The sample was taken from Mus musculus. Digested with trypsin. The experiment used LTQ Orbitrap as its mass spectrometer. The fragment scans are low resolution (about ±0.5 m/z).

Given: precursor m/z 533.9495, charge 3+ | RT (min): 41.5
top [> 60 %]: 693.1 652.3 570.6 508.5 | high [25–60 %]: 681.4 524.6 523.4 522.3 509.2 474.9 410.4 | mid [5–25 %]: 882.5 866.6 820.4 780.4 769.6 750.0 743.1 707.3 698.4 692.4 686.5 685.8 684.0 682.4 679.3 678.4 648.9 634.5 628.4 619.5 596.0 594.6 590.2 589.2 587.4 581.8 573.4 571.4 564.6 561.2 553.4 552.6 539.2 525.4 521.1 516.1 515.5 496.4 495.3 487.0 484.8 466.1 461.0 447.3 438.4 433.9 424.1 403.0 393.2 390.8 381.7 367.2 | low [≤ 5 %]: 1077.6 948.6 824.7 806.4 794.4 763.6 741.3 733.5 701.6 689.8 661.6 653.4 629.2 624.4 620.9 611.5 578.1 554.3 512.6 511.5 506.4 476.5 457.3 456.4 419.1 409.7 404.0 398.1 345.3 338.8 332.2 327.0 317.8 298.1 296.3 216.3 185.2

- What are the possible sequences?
  * TNEK[+6.0201]VELQELNDR[+6.0201] (0.99)

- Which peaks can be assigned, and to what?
  693.1 -> y11^2+ | 652.3 -> y5 | 523.4 -> y4 | 410.4 -> y3 | 474.9 -> b8^2+ | 596.0 -> b10^2+ | 466.1 -> b8-H2O^2+ | 628.4 -> y10^2+ | 684.0 -> y11-H2O^2+ | 390.8 -> y6^2+ | 780.4 -> y6 | 820.4 -> b7 | 216.3 -> b2 | 296.3 -> y2 | 653.4 -> y5 13C | 1077.6 -> b9 | 948.6 -> b8

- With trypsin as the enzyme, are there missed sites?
  Zero missed sites.

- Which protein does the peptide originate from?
  Vimentin (Vim, P20152), residues 101 to 113 (other genes whose proteins hold it: 1).

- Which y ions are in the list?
  y2, y3, y4, y5, y6, y10 and y11.